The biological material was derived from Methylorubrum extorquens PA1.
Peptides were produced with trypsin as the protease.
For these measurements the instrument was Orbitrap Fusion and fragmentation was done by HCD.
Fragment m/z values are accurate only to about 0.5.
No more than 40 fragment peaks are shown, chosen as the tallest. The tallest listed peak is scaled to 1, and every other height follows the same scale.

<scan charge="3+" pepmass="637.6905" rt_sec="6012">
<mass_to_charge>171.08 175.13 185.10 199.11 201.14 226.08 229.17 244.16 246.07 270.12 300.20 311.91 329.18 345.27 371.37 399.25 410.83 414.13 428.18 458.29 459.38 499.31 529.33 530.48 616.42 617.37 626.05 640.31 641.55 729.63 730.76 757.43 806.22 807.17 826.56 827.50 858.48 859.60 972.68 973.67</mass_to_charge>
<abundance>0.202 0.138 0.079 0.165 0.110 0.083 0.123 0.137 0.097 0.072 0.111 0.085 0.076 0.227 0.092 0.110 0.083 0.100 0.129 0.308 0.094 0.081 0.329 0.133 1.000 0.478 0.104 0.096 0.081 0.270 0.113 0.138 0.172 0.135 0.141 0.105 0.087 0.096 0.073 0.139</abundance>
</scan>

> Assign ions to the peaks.
175.13 = y1 | 246.07 = y2 | 345.27 = y3 | 458.29 = y4 | 529.33 = y5 | 616.42 = y6 | 729.63 = y7 | 858.48 = y8 | 972.68 = y9 | 199.11 = b2 | 270.12 = b3 | 399.25 = b4 | 640.31 = b6 | 826.56 = b8 | 229.17 = y2-NH3 | 171.08 = a2 | 499.31 = a5 | 459.38 = y4 isotope | 530.48 = y5 isotope | 617.37 = y6 isotope | 730.76 = y7 isotope

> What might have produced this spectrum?
VVAEQIDALNELSALVAR
ID confidence: very strong, 99%
Also possible: none

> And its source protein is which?
Apolipoprotein A1/A4/E (TK0001_0848, A0A2N9AJV8), residues 2557 to 2574 (not unique: other genes encoding it, 1).

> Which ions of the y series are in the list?
y1, y2, y3, y4, y5, y6, y7, y8 and y9.

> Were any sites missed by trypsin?
No, none.

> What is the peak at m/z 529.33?
The ion at m/z 529.33 is y5, corresponding to the last 5 residues (ALVAR), charge 1+.